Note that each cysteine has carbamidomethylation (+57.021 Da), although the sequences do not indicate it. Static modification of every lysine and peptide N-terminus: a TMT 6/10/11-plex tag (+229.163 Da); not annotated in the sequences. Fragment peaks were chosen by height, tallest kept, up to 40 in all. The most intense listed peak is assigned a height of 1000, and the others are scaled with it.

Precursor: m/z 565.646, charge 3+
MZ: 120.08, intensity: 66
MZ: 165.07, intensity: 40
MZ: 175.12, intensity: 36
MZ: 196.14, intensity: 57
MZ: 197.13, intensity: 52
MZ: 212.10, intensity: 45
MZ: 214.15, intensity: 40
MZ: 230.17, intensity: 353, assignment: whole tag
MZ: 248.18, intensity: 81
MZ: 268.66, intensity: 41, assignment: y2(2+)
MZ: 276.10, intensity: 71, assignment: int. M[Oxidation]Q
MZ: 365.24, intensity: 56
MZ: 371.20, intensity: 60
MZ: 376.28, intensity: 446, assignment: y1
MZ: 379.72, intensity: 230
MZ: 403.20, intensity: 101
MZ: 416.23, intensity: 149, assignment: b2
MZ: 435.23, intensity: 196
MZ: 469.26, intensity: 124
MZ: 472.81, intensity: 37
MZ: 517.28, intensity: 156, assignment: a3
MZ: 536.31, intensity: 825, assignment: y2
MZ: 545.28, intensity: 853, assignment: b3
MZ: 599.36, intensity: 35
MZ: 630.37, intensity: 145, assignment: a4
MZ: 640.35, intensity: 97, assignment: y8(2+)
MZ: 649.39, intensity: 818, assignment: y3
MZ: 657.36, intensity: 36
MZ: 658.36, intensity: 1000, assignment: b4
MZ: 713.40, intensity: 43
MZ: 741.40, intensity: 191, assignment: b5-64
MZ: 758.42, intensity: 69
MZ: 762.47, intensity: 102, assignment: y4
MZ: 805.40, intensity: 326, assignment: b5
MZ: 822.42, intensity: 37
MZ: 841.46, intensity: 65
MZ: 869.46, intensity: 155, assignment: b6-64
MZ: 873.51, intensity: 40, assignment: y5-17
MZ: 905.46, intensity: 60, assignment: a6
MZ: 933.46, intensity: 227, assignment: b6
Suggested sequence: GEELM[Oxidation]QILCK
Posterior probability: 99%
Modifications: oxidation on M5; Chemical formula: C67[13C]8H129N15[15N]2O22S2; Bonds covered: 8 of 9; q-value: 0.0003; Protein: CD34 antigen (Predicted) (Cd34, A0A0G2K983); Protein positions: 208-217; Organism: Rattus norvegicus; Precursor neutral mass: 1693.916 Da; Order taken from the database: G1-E2

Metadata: The sample originates from Rattus norvegicus. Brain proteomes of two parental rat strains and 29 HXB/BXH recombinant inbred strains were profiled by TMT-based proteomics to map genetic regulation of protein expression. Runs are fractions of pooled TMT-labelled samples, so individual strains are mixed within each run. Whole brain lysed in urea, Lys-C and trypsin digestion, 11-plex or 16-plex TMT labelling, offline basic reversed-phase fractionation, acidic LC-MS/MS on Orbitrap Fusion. Conditions of this sample: material: whole brain. Digestion was done with trypsin. Instrument: Orbitrap Fusion, HCD.